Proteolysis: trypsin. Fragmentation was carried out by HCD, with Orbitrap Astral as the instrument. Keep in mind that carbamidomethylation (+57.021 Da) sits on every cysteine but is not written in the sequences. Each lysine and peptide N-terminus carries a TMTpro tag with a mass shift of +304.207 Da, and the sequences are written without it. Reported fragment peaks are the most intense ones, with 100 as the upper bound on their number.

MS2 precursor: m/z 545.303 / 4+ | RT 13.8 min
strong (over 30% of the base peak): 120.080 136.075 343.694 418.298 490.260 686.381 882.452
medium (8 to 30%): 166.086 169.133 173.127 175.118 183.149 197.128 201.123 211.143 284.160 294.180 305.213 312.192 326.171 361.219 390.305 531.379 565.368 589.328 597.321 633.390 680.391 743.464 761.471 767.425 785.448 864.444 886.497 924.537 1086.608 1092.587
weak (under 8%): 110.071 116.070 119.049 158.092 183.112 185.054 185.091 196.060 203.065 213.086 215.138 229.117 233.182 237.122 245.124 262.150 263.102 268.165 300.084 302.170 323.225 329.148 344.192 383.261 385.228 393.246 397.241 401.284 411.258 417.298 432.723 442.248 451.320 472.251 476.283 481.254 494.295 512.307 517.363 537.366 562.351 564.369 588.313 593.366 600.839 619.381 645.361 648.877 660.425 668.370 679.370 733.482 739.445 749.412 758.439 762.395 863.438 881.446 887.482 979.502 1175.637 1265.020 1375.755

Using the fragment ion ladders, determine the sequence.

The neutral mass is 2177.183 Da for the 4+ precursor at m/z 545.303.

y ladder as read from the C-terminus, with water plus a proton (19.018) as the base:
y1 175.118: +156.100 = R
y2 262.150: +87.032 = S
y3 361.219: +99.069 = V
y4 490.260: +129.041 = E
y5 589.328: +99.068 = V
y6 686.381: +97.053 = P
y7 785.448: +99.067 = V
y8 886.497: +101.049 = T
y10 1086.608: +200.111 = a gap that may be L/I + S, or T + V (this step gives no order)
Remaining mass between the last y ion and MH+: 1091.58 = a gap, not read here

b ladder, starting at 1.007 for a proton, read from the N-terminus:
b1 418.298: +417.291 = L/I with the terminal +304.21
b2 565.368: +147.070 = F
b3 680.391: +115.023 = D
b4 767.425: +87.034 = S
b5 882.452: +115.027 = D
b6 979.502: +97.050 = P
b7 1092.587: +113.085 = L/I

Partial sequence: LFDSDPL[200.111 Da]TVPVEVSR. Mass does not tell L from I, so L stands for either.

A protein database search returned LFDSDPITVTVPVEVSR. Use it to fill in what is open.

TV weighs 200.116, for the gap of 200.111.
Calculated mass 2177.190 Da; observed 2177.183 Da.

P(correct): 0.99
Fragment matches:
y6 686.381
b5 882.452
b1 418.298
y4 490.260
imm F 120.080
y6^2 343.694
b3 680.391
y5 589.328
internal TVT-18 284.160
y8 886.497
internal PI-28 183.149
internal PIT-18 294.180
y3 361.219
b2 565.368
internal VP-28 169.133
internal TV 201.123
internal TV-28 173.127
internal PI 211.143
b7 1092.587
y10 1086.608
internal PIT 312.192
internal VP 197.128
internal DPI 326.171
y7 785.448
tag ion 305.213
y1 175.118
b5-18 864.444
b4 767.425
a1 390.305
internal FD 263.102
y4-18 472.251
internal IT 215.138
a2 537.366
internal DS 203.065
b4-18 749.412
internal TVT 302.170
y2-17 245.124
y2 262.150
internal TV-18 183.112
internal DP 213.086
internal PITV 411.258
internal DS-18 185.054
y12^2 648.877
y1-17 158.092
y3-17 344.192
internal VTVP 397.241
internal VE 229.117
internal PITVT 512.307
y4-17^2 237.122
internal DP-28 185.091
y6-18 668.370
b6 979.502